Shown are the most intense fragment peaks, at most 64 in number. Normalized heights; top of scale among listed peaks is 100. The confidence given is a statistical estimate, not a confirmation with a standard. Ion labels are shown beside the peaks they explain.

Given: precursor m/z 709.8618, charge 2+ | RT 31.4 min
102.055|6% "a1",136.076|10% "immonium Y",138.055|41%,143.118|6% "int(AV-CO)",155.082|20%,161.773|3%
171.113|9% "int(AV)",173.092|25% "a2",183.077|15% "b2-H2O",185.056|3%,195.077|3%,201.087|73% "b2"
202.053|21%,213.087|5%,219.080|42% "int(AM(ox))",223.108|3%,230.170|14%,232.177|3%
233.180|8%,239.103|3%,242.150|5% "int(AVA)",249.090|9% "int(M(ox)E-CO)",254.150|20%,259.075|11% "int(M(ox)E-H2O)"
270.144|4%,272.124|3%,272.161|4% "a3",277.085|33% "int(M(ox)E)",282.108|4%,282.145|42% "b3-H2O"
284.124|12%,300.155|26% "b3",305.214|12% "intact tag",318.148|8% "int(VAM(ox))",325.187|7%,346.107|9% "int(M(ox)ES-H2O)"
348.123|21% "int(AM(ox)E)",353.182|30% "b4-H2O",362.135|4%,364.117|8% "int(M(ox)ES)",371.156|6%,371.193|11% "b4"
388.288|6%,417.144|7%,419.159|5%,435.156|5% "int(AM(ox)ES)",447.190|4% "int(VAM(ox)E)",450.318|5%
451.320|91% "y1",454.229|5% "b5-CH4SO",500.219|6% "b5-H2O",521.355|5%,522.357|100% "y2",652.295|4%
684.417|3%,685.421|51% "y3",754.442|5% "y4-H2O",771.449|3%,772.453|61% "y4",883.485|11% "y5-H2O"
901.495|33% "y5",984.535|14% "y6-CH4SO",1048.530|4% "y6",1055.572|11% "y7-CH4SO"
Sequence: EAVAM(ox)ESYAK(tmtpro) 0.99
Modifications: oxidation on M5 and a TMTpro tag on K10; Calculated monoisotopic mass: 1417.7084 Da; Share of listed intensity explained: 78%; Precursor neutral mass: 1417.709 Da

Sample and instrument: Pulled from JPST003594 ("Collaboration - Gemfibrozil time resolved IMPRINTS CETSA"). The biological material was derived from Homo sapiens. enzyme=trypsin. MS/MS on Q Exactive, fragmentation by HCD.